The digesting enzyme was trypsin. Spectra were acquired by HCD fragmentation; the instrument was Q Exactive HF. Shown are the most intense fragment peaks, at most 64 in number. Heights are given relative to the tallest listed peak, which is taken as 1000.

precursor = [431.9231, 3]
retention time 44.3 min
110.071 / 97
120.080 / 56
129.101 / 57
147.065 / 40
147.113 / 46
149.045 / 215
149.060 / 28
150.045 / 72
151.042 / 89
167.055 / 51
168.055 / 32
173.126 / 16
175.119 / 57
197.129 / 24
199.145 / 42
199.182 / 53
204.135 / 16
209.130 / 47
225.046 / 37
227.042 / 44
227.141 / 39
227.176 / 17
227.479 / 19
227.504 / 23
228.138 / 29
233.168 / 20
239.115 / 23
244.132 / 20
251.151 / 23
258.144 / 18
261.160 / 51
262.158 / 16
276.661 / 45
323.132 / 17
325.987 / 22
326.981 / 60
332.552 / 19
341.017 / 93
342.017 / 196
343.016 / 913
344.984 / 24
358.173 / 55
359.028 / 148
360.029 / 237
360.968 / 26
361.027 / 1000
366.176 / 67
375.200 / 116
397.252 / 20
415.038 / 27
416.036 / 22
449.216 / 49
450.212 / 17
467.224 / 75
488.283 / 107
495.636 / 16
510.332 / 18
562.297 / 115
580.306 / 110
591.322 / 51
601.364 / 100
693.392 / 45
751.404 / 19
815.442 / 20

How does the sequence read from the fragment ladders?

Neutral precursor mass: 1292.747 Da, from m/z 431.9231 at charge 3+.

y ions read from the C-terminal end; the starting point is water plus a proton (19.018):
y1 147.113: +128.095 = K
y2 261.160: +114.047 = N
y3 375.200: +114.040 = N
y4 488.283: +113.083 = L/I
y5 601.364: +113.081 = L/I
Step from the last y ion to MH+: 692.39 = a gap (residues unknown)

From the N-terminus, the b series, with one proton (1.007) as its origin:
b ion 366.176: +365.169 = a gap (residues unknown)
b ion 467.224: +101.048 = T
b ion 580.306: +113.082 = L/I
b ion 693.392: +113.086 = L/I

Partial sequence: <365.169>TLLLLNNK. I and L are not distinguished.

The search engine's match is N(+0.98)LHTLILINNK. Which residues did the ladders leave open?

365.169: N(+0.98)LH, 365.170 by calculation
The whole peptide comes to 1292.745 Da, against 1292.747 measured.

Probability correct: 95%
Marked peaks: y1 147.11, y2 261.16, y3 375.20, y4 488.28, y5 601.36, b3 366.18, b4 467.22, b5 580.31, b6 693.39, y1-H2O 129.10, y2-NH3 244.13, y3-NH3 358.17, b4-H2O 449.22, b5-H2O 562.30, H immonium 110.07